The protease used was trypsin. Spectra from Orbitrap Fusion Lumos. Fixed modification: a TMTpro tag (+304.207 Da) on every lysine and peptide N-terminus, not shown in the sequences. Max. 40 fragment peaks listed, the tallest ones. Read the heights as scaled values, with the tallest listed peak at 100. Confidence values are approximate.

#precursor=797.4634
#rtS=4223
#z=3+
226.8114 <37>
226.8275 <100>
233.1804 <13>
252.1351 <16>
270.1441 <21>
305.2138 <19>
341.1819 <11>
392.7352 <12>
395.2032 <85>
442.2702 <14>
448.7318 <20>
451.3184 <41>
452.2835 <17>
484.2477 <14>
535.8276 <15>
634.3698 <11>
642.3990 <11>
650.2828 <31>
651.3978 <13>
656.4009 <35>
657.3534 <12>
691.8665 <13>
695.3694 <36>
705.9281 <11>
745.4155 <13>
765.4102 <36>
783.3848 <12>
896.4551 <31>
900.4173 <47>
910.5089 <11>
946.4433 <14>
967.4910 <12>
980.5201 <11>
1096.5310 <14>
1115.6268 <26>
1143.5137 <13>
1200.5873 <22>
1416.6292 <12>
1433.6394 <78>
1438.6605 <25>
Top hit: GKEFIQVAEEAEK (0.90)
Modified residues: only the fixed ones
Elemental formula: C89[13C]21H179N19[15N]6O32
Calculated mass: 2389.3675 Da
Error: +0.4 ppm
Residues the ladder does not order: G1-F4, I5-Q6, A8-E10, A11-E12
Ions assigned: cleaved tag at 305.2138, y(1) at 451.3184, b(4)^2+ at 535.8276, y(3)-17 at 634.3698, y(3) at 651.3978, b(6)^2+ at 656.4009, b(7)^2+ at 705.9281, y(6) at 980.5201
Another precursor seems to contribute: FQDVGSFDYGR [z=2] - y(3) at 395.2032, b(3) at 695.3694, y(8) at 900.4173, b(8) at 1200.5873